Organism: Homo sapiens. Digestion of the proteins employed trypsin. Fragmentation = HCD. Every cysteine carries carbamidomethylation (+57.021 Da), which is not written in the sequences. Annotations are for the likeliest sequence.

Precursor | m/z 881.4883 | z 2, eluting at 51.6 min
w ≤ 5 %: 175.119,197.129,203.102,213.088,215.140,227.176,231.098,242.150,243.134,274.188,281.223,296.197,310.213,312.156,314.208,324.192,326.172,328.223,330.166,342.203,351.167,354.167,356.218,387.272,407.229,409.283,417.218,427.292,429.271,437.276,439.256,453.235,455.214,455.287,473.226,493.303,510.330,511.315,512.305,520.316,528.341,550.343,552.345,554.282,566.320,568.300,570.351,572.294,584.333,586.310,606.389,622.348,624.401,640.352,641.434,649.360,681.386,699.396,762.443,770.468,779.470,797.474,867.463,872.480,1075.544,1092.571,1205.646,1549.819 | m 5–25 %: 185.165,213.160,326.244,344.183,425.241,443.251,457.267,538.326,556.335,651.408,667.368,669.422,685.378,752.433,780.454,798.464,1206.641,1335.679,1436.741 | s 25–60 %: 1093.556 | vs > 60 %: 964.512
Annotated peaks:
175.119  y1 +R
274.188  y2 +V
387.272  y3 +I
752.433  y6 +TTY
867.463  y7 +D
964.512  y8 +P
1093.556  y9 +Q(+0.98)
1206.641  y10 +L
1335.679  y11 +E
1436.741  y12 +T
1549.819  y13 +L
213.160  b2 +VL
326.244  b3 +L
427.292  b4 +T
556.335  b5 +E
669.422  b6 +L
798.464  b7 +Q(+0.98)
1075.544  y9-H2O
409.283  b4-H2O
538.326  b5-H2O
651.408  b6-H2O
780.454  b7-H2O
185.165  a2
528.341  a5
770.468  a7
872.480  parent-H2O++
197.129  LT-H2O internal
203.102  TT internal
213.088  PD internal
215.140  LT internal
227.176  LL internal
231.098  TE internal
243.134  EL internal
310.213  LLT-H2O internal
326.172  LTE-H2O internal
328.223  LLT internal
344.183  LTE internal
455.214  LQ(+0.98)PD internal
457.267  LLTE internal
473.226  TELQ(+0.98) internal
Ranked matches:
1. VLLTELQ(+0.98)PDTTYIVR - 0.99
Modifications: deamidation on Q7
Theoretical neutral mass: 1760.9560 Da
Precursor mass error: +3.4 ppm
Bonds covered: 11 of 14
Organism: Homo sapiens
Residues whose order the peaks leave open: V1-L2, T10-Y12